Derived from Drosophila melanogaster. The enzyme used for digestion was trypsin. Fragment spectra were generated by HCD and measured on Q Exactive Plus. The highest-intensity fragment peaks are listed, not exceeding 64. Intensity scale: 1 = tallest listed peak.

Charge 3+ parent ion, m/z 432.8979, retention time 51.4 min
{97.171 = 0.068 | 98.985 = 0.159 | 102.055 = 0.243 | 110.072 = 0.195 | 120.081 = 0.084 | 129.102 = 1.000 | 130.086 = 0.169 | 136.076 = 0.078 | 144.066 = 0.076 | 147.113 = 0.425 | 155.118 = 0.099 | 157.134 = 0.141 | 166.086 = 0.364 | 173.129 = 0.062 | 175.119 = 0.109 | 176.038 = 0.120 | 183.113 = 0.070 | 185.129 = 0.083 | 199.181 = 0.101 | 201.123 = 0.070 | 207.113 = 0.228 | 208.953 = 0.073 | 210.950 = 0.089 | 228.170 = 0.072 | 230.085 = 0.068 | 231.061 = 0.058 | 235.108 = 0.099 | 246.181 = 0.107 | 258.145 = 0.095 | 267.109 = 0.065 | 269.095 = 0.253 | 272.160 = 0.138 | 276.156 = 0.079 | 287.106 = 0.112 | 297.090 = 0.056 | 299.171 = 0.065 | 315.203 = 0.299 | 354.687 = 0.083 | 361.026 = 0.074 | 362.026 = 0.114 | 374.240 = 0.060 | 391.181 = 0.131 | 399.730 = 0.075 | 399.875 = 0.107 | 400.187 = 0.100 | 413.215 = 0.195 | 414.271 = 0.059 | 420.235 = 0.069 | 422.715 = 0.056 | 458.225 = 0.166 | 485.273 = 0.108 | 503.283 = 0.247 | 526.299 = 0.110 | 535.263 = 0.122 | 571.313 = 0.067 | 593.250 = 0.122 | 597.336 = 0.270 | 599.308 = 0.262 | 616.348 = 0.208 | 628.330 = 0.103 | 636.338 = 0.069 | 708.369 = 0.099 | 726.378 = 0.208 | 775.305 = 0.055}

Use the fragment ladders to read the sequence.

The precursor is at m/z 432.8979, its charge is 3+, and its neutral mass is 1295.672 Da.

The y series is read from the C-terminus and starts from water plus a proton (19.018):
y1 147.113: +128.095 = K
y2 276.156: +129.043 = E
y3 413.215: +137.059 = H
y4 526.299: +113.084 = L/I
y5 597.336: +71.037 = A
y6 726.378: +129.042 = E
The last y ion falls 570.30 short of MH+, which corresponds to unidentified residues

b ions read from the N-terminal end; the starting point is a proton (1.007):
b2 228.170: +227.163 = perhaps K + V (order unknown)
b4 458.225: +230.055 = a mass that would fit D + D
b5 571.313: +113.088 = L/I

Reading, N- to C-terminus: (227.163 Da)(230.055 Da)LEALHEK (unresolved stretches are given as masses). I and L are not distinguished.

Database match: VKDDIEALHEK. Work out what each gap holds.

The gap of 227.163 is VK, calculated 227.163.
The gap of 230.055 is DD, calculated 230.054.
The peptide's calculated mass is 1295.672 Da.

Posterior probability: 0.99
Marked peaks: 129.102 is y1-H2O+ | 147.113 is y1+ | 315.203 is a3+ | 597.336 is y5+ | 599.308 is y10++ | 102.055 is E immonium | 207.113 is y3++ | 726.378 is y6+ | 110.072 is H immonium | 413.215 is y3+ | 130.086 is y1-NH3+ | 458.225 is b4+ | 535.263 is y9++ | 526.299 is y4+ | 399.875 is y10+++ | 708.369 is y6-H2O+ | 258.145 is y2-H2O+ | 354.687 is y6-H2O++ | 276.156 is y2+ | 228.170 is b2+ | 420.235 is y7++ | 571.313 is b5+ | 299.171 is y5++